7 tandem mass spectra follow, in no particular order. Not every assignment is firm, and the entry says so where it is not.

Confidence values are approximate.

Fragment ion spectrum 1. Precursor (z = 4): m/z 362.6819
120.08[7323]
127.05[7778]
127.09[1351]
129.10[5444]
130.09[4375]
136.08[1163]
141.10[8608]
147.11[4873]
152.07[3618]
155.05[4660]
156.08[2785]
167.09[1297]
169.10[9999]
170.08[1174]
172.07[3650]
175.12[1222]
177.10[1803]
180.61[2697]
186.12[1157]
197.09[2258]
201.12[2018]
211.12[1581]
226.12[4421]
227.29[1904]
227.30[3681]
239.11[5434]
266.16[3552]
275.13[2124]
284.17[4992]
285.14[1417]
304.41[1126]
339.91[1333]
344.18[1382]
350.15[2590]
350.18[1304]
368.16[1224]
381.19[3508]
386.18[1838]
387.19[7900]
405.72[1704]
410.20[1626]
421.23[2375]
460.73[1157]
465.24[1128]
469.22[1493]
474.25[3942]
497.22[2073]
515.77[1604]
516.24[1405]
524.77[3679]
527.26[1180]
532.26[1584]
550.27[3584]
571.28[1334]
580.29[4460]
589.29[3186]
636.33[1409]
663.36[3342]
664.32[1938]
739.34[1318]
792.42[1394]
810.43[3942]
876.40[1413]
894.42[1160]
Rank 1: GNVETHFIEHHK (0.99)
Cleavages seen: 10 of 11
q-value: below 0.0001
Measured neutral mass: 1446.698 Da
Ions assigned: 120.08 [Imm-F] | 129.10 [y1-18] | 130.09 [y1-17] | 147.11 [y1] | 155.05 [b2-17] | 172.07 [b2] | 211.12 [y3^2] | 266.16 [y2-18] | 284.17 [y2] | 350.15 [internal ETH-18] | 350.18 [y8^3] | 368.16 [internal ETH] | 386.18 [internal THF] | 405.72 [y6^2] | 421.23 [y3] | 465.24 [y7-18^2] | 474.25 [y7^2] | 515.77 [y8-18^2] | 524.77 [y8^2] | 527.26 [internal HFIE] | 532.26 [y4-18] | 550.27 [y4] | 580.29 [y9-18^2] | 589.29 [y9^2] | 663.36 [y5] | 792.42 [y6-18] | 810.43 [y6]

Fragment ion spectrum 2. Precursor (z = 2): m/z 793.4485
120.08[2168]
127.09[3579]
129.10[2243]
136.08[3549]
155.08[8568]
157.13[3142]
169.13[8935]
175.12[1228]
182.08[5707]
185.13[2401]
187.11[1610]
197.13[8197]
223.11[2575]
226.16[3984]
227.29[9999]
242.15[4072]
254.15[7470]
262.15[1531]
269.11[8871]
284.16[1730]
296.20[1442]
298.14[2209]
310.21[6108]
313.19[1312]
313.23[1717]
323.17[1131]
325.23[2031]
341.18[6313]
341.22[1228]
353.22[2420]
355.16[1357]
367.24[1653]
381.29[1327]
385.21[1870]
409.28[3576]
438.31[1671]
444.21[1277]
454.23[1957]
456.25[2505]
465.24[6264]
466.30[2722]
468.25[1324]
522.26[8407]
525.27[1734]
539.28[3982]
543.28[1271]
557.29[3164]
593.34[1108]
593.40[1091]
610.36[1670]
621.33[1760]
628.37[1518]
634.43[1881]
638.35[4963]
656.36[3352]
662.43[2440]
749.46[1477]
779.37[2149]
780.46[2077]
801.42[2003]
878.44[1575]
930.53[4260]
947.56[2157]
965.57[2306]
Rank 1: ALGVDTVPVLVGPVSY (0.99)
Cleavages seen: 11 of 15
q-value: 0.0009
Measured neutral mass: 1584.882 Da
Ions assigned: 136.08 [Imm-Y] | 157.13 [a2] | 182.08 [y1] | 185.13 [b2] | 242.15 [b3] | 254.15 [internal VGP] | 269.11 [y2] | 284.16 [internal PVS] | 296.20 [internal VPV] | 310.21 [internal PVL] | 313.23 [a4] | 341.18 [internal GPVS] | 341.22 [b4] | 353.22 [internal VGPV] | 367.24 [internal LVGP] | 385.21 [internal LGVD] | 409.28 [internal VPVL] | 456.25 [b5] | 465.24 [y4] | 466.30 [internal PVLVG] | 522.26 [y5] | 539.28 [b6-18] | 557.29 [b6] | 621.33 [y6] | 628.37 [a7] | 638.35 [b7-18] | 656.36 [b7] | 930.53 [y9] | 947.56 [b10-18] | 965.57 [b10]

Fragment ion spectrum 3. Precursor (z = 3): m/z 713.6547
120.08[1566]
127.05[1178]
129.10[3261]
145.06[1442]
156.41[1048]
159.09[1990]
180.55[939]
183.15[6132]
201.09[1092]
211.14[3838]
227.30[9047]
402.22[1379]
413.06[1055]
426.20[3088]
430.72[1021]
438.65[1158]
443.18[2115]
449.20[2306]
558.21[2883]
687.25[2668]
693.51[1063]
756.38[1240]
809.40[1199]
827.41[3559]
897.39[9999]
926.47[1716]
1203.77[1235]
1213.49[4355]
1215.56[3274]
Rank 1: SKWPGAEAVGSGDPLEDFC(mmts)K (0.90)
Cleavages seen: 7 of 19
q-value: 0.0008
Measured neutral mass: 2137.942 Da
Ions assigned: 120.08 [Imm-F] | 127.05 [internal GS-18] | 129.10 [y1-18] | 145.06 [internal GS] | 159.09 [Imm-W] | 183.15 [internal PL-28] | 201.09 [internal AE] | 211.14 [internal PL] | 402.22 [b3] | 426.20 [internal PGAEA] | 443.18 [y3] | 449.20 [y7^2] | 558.21 [y4] | 687.25 [y5] | 809.40 [b8-18] | 827.41 [b8] | 897.39 [y7] | 926.47 [b9] | 1213.49 [y11]

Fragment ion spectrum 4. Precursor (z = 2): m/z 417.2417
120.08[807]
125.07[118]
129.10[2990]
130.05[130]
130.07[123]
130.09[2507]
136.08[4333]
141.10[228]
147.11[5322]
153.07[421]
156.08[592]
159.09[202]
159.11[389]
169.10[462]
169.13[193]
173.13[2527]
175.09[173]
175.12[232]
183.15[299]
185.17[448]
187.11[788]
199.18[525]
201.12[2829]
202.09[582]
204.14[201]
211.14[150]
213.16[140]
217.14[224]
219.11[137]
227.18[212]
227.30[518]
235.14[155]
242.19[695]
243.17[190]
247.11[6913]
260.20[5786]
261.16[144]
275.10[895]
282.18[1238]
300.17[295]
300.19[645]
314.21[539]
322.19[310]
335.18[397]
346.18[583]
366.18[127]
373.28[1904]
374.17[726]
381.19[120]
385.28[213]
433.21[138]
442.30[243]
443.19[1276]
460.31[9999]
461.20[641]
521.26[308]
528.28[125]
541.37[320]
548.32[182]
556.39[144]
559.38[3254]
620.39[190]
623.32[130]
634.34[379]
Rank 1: (pyro)-EYVSLLK (0.75)
Measured neutral mass: 832.469 Da
Ions assigned: 129.10 [y1-18] | 130.09 [y1-17] | 136.08 [Imm-Y] | 147.11 [y1] | 159.11 [internal VS-28] | 169.10 [internal VS-18] | 173.13 [internal SL-28] | 187.11 [internal VS] | 199.18 [internal LL-28] | 201.12 [internal SL] | 227.18 [internal LL] | 242.19 [y2-18] | 243.17 [y2-17] | 247.11 [a2] | 260.20 [y2] | 275.10 [b2] | 282.18 [internal VSL-18] | 300.19 [internal VSL] | 314.21 [internal SLL] | 346.18 [a3] | 373.28 [y3] | 374.17 [b3] | 433.21 [a4] | 442.30 [y4-18] | 443.19 [b4-18] | 460.31 [y4] | 461.20 [b4] | 541.37 [y5-18] | 559.38 [y5]

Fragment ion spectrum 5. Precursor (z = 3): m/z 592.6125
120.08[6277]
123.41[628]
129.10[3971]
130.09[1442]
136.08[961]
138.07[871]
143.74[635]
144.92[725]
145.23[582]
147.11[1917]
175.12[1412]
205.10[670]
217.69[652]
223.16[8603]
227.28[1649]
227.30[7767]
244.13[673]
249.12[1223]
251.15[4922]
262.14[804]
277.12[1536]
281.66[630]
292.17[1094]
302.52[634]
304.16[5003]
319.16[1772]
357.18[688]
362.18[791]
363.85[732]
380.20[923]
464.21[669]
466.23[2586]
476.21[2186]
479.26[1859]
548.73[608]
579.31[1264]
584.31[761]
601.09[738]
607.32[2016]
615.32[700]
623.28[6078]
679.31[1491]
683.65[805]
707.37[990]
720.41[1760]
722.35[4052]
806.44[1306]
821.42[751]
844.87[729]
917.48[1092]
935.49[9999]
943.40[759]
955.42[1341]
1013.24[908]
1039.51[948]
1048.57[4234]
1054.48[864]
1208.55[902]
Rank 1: FEYKN(deam)GSQVVFGDER (0.85) / FEYKNGSQ(deam)VVFGDER (0.10)
The doubt is over which residue is modified.
Cleavages seen: 8 of 14
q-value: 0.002
Measured neutral mass: 1774.816 Da
Ions assigned (top candidate): 120.08 [Imm-F] | 136.08 [Imm-Y] | 175.12 [y1] | 249.12 [a2] | 277.12 [b2] | 304.16 [y2] | 464.21 [internal YKN(deam)G] | 466.23 [y8-18^2] | 476.21 [y4] | 623.28 [y5] | 722.35 [y6] | 821.42 [y7] | 955.42 [b8] | 1054.48 [b9] | 1208.55 [y11]

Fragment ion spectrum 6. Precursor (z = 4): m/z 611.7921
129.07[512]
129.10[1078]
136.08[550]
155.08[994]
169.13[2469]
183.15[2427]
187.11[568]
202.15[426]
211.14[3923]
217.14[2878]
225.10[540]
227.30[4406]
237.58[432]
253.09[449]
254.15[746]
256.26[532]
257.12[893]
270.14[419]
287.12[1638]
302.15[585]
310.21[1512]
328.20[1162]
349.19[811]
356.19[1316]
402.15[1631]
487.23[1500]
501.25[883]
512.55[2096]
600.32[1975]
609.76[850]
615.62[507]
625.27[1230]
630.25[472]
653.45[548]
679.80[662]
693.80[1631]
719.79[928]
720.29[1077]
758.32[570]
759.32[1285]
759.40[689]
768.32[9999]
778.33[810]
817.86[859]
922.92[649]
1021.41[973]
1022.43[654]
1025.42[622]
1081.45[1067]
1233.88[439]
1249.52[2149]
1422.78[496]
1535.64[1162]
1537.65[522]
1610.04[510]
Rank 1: IMGAAGVPLVPGYHGHEQDIDHM (0.99)
Cleavages seen: 12 of 22
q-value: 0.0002
Measured neutral mass: 2443.139 Da
Ions assigned: 129.07 [internal GA] | 136.08 [Imm-Y] | 155.08 [internal PG] | 183.15 [internal PL-28] | 211.14 [internal PL] | 217.14 [a2] | 225.10 [internal DH-28] | 253.09 [internal DH] | 254.15 [internal GVP] | 257.12 [internal GAAG] | 287.12 [y2] | 302.15 [b3] | 310.21 [internal VPL] | 402.15 [y3] | 501.25 [b6] | 512.55 [y13^3] | 600.32 [b7] | 609.76 [y10^2] | 615.62 [y16^3] | 630.25 [y5] | 719.79 [y12^2] | 720.29 [y12^2 M+1] | 758.32 [y6] | 759.32 [y13-18^2] | 768.32 [y13^2] | 817.86 [y14^2] | 922.92 [y16^2] | 1081.45 [y9] | 1535.64 [y13]

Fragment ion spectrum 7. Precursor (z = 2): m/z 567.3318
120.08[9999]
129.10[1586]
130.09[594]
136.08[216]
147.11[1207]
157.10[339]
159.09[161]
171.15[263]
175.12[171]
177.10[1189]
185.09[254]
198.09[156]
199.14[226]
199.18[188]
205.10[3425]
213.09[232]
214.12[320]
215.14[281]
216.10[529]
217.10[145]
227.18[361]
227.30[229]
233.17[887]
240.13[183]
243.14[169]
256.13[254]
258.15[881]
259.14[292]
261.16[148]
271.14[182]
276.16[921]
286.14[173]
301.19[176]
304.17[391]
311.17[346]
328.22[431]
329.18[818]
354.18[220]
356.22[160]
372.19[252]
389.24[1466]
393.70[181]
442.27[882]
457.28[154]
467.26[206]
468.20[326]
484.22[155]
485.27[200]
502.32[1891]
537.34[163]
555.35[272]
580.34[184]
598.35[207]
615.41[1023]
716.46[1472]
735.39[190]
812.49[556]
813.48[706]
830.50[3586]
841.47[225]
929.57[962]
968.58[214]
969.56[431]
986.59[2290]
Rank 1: FGVNTILLEK (0.99)
Cleavages seen: 9 of 9
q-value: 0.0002
Measured neutral mass: 1132.649 Da
Ions assigned: 120.08 [Imm-F] | 129.10 [y1-18] | 130.09 [y1-17] | 147.11 [y1] | 157.10 [internal GV] | 177.10 [a2] | 198.09 [internal NT-18] | 199.18 [internal IL-28] | 205.10 [b2] | 214.12 [internal VN] | 215.14 [internal TI] | 216.10 [internal NT] | 227.18 [internal IL] | 243.14 [internal LE] | 258.15 [y2-18] | 271.14 [internal GVN] | 276.16 [y2] | 304.17 [b3] | 311.17 [internal NTI-18] | 328.22 [internal TIL] | 329.18 [internal NTI] | 356.22 [internal LLE] | 372.19 [internal GVNT] | 389.24 [y3] | 442.27 [internal NTIL] | 502.32 [y4] | 615.41 [y5] | 716.46 [y6] | 812.49 [y7-18] | 813.48 [y7-17] | 830.50 [y7] | 929.57 [y8] | 968.58 [y9-18] | 969.56 [y9-17] | 986.59 [y9]

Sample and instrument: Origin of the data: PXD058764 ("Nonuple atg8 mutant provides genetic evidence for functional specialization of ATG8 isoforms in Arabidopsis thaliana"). The material is from Arabidopsis thaliana. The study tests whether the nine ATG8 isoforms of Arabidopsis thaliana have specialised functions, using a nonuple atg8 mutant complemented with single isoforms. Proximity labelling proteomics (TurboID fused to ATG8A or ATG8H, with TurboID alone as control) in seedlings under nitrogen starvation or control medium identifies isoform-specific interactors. Seedlings in ½ MS or nitrogen-free ½ MS overnight, 50 µM biotin 1 h; streptavidin pull-down, on-bead trypsin digestion; nanoLC C18 120 min gradient, Orbitrap Exploris 480 DDA with FAIMS (CV −45/−60/−75 V). The enzyme used for digestion was trypsin. Recorded with HCD fragmentation (instrument: Orbitrap Exploris 480).